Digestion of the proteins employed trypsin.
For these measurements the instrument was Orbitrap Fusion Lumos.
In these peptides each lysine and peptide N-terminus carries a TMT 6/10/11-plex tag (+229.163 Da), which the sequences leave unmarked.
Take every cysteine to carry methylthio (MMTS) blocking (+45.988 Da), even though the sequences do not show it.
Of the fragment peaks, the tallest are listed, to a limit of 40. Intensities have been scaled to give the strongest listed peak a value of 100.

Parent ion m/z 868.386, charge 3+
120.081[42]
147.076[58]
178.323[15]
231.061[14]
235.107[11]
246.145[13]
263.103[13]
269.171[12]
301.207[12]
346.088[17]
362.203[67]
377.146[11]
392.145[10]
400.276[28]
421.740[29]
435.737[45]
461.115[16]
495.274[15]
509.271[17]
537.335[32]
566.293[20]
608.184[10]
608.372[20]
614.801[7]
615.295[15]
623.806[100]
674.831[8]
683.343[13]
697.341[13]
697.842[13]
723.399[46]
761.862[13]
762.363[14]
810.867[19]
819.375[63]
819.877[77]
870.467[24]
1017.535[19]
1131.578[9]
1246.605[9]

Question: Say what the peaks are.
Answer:
120.081 → F immonium
147.076 → y1
231.061 → internal DD
235.107 → internal DF-CO
246.145 → y2
263.103 → internal DF
269.171 → b3^2
301.207 → b1
346.088 → internal DDD
362.203 → b5^2
377.146 → internal FND
392.145 → internal DFE
400.276 → b2
435.737 → b6^2
461.115 → internal DDDD
509.271 → b7^2
537.335 → b3
566.293 → b8^2
608.372 → b4
614.801 → b9-H2O^2
615.295 → b9-NH3^2
623.806 → b9^2
697.341 → b10^2
697.842 → b10^2 isotope
723.399 → b5
761.862 → b11^2
762.363 → b11^2 isotope
810.867 → b12-NH3^2
819.375 → b12^2
819.877 → b12^2 isotope
870.467 → b6
1017.535 → b7
1131.578 → b8
1246.605 → b9

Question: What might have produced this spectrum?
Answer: AVHADFFNDFEDLFDDDDVQ
Reliability: 99%

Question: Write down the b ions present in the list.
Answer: b1, b2, b3, b4, b5, b6, b7, b8, b9, b10, b11 and b12.

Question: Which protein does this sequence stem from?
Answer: COP9 signalosome complex subunit 9 (Cops9, Q3U898), residues 38 to 57.